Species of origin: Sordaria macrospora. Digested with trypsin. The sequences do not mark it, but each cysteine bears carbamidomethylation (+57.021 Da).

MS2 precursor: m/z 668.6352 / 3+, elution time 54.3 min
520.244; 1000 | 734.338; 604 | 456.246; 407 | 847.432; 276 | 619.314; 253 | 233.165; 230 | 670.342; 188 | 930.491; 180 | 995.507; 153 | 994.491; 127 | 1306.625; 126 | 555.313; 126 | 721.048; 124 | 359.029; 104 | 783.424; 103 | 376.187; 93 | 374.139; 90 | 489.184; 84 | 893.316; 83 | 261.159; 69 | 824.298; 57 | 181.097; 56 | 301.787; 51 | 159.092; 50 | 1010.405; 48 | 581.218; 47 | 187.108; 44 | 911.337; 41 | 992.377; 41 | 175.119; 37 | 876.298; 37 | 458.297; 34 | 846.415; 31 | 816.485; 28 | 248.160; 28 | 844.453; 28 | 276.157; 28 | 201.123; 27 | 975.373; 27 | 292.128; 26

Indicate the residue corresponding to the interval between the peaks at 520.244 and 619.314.
Observed difference: 99.070. Matching residue: valine (V). Residue mass: 99.068.

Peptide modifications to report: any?
Yes, the following: oxidation on M15.

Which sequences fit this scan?
YSSNEQDSVFIDVPM(ox)EK
Chance of being right: 99%
Next best: nothing close

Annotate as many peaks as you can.
276.157: y2; 520.244: y4; 619.314: y5; 734.338: y6; 847.432: y7; 994.491: y8; 581.218: b5; 824.298: b7; 911.337: b8; 1010.405: b9; 456.246: y4-64; 555.313: y5-64; 670.342: y6-64; 783.424: y7-64; 930.491: y8-64; 893.316: b8-18; 992.377: b9-18; 187.108: int SV; 233.165: int FI-28; 261.159: int FI; 374.139: int PM(ox)E; 376.187: int FID

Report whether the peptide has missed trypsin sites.
Zero.

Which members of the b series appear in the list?
b5, b7, b8 and b9.

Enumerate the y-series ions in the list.
y2, y4, y5, y6, y7 and y8.

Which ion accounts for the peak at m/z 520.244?
At m/z 520.244: y4, corresponding to the last 4 residues (PMEK), charge 1+.